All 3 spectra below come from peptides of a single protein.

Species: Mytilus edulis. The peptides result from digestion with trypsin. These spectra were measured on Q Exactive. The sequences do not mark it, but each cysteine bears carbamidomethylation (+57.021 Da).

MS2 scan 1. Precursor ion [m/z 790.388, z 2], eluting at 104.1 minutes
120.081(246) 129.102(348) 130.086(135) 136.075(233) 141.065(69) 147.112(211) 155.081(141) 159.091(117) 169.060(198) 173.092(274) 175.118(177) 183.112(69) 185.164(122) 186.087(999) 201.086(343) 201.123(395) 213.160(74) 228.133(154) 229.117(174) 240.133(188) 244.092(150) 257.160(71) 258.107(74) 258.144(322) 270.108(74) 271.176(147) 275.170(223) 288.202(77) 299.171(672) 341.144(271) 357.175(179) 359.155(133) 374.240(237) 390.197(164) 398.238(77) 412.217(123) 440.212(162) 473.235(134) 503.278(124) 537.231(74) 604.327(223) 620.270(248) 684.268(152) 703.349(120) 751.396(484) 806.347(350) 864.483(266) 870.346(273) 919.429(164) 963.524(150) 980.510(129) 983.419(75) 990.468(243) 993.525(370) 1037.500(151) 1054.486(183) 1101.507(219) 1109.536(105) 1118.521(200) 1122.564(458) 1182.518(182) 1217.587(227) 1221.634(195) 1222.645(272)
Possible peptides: {"ANIVQALWM[Oxidation]M[Oxidation]DQK": "99%"}
Identified fragments: 147.112 y1, 275.170 y2, 390.197 y3, 537.231 y4, 684.268 y5, 870.346 y6, 983.419 y7, 1182.518 y9, 186.087 b2, 299.171 b3, 398.238 b4, 129.102 y1-H2O, 130.086 y1-NH3, 257.160 y2-H2O, 258.144 y2-NH3, 473.235 y4-CH4SO, 620.270 y5-CH4SO, 806.347 y6-CH4SO, 919.429 y7-CH4SO, 990.468 y8-CH4SO, 1118.521 y9-CH4SO, 1217.587 y10-CH4SO, 169.060 b2-NH3, 271.176 a3, 159.091 imm W

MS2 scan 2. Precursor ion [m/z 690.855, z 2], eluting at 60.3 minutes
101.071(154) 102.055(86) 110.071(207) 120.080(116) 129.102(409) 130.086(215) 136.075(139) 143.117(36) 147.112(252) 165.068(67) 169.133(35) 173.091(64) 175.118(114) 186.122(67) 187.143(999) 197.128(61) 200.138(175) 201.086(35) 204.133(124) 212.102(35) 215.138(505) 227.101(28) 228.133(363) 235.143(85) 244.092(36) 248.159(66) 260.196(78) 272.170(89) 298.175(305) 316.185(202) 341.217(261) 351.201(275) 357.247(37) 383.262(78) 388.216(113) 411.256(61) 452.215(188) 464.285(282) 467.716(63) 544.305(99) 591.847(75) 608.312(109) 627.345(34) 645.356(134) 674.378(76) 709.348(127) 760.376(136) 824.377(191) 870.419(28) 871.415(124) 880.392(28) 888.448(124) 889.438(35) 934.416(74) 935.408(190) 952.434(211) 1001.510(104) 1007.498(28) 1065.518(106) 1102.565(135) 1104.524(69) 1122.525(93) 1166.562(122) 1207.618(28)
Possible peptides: {"TLTIQDTGVGM[Oxidation]TK": "99%"}
Identified fragments: 147.112 y1, 248.159 y2, 452.215 y4, 709.348 y7, 824.377 y8, 952.434 y9, 1065.518 y10, 1166.562 y11, 215.138 b2, 316.185 b3, 129.102 y1-H2O, 130.086 y1-NH3, 388.216 y4-CH4SO, 544.305 y6-CH4SO, 645.356 y7-CH4SO, 760.376 y8-CH4SO, 934.416 y9-H2O, 935.408 y9-NH3, 467.716 y9-H2O²⁺, 1102.565 y11-CH4SO, 197.128 b2-H2O, 298.175 b3-H2O, 411.256 b4-H2O, 187.143 a2, 244.092 int(QD), 101.071 imm Q

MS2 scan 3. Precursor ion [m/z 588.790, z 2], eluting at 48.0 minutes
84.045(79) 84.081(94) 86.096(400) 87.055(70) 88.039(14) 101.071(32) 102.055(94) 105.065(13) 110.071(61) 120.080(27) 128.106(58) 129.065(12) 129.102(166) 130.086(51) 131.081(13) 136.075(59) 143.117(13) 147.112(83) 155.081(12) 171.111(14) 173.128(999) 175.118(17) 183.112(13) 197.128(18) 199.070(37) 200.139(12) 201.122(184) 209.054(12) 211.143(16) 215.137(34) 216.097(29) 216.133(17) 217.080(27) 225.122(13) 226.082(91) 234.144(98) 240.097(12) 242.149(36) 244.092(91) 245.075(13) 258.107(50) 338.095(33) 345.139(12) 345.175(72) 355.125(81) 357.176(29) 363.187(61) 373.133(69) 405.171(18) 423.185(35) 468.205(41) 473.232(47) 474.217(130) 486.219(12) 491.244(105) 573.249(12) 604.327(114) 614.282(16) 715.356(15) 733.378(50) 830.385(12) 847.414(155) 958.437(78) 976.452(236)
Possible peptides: {"SIENEIQESK": "99%"}
Identified fragments: 147.112 y1, 234.144 y2, 363.187 y3, 491.244 y4, 604.327 y5, 847.414 y7, 976.452 y8, 201.122 b2, 573.249 b5, 129.102 y1-H2O, 130.086 y1-NH3, 216.133 y2-H2O, 345.175 y3-H2O, 473.232 y4-H2O, 474.217 y4-NH3, 715.356 y6-H2O, 830.385 y7-NH3, 958.437 y8-H2O, 183.112 b2-H2O, 173.128 a2, 199.070 int(ES-H2O), 216.097 int(EN-CO), 217.080 int(ES), 226.082 int(EN-H2O), 240.097 int(QE-H2O), 242.149 int(IQ), 244.092 int(EN), 258.107 int(QE), 345.139 int(QES), 355.125 int(ENE-H2O), 357.176 int(IEN), 373.133 int(ENE), 486.219 int(IENE), 84.045 imm E-H2O, 84.081 imm K-NH3, 86.096 imm L/I, 87.055 imm N, 101.071 imm Q, 102.055 imm E

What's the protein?
TRAP1 (MEDL_12079, A0A8S3QNR0).

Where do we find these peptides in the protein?
TLTIQDTGVGMTK (173-185), ANIVQALWMMDQK (313-325), SIENEIQESK (569-578).

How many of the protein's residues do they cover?
5% of the sequence (36 out of 733 residues).